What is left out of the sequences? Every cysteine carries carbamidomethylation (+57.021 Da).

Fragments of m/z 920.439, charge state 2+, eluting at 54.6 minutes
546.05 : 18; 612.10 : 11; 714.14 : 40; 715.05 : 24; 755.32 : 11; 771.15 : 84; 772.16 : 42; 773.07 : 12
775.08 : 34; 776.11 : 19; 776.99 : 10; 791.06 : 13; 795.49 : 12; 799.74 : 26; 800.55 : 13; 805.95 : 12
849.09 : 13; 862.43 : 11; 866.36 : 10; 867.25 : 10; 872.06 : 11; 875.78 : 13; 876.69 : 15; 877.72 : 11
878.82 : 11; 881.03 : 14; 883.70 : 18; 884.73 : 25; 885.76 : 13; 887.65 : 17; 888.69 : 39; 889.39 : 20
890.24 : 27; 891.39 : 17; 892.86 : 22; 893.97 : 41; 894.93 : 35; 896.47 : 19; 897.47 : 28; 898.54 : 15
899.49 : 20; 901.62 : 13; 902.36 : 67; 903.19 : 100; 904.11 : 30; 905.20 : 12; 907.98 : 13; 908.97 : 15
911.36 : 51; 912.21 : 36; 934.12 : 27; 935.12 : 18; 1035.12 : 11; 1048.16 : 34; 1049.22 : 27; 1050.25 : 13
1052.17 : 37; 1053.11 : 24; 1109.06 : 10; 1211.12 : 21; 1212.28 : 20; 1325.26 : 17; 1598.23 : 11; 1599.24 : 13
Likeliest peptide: QISWNYNYGPAGNDIK
Estimated confidence: firm
Competing matches: none
PTMs: none; Elemental formula: C83H118N22O26; Matched intensity: 39%; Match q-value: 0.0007; Order not fixed by the main ion series: Q1-I2, S3-W4, P10-A11, G12-K16
Fragment matches:
- y5, 546.05
- b5-17, 612.10
- y7, 714.14
- y7+i, 715.05
- y8, 771.15
- y8+i, 772.16
- b6-17, 775.08
- b6-17+i, 776.11
- y14^2, 799.74
- prec-18^2, 911.36
- y9, 934.12
- y9+i, 935.12
- y10, 1048.16
- y10+i, 1049.22
- b8-17, 1052.17
- b8-17+i, 1053.11
- y11, 1211.12
- y12, 1325.26
- y14, 1598.23
- y14+i, 1599.24

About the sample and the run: The protease used was trypsin. How were the ions fragmented? By CID. The fragment scans are low resolution (about ±0.5 m/z).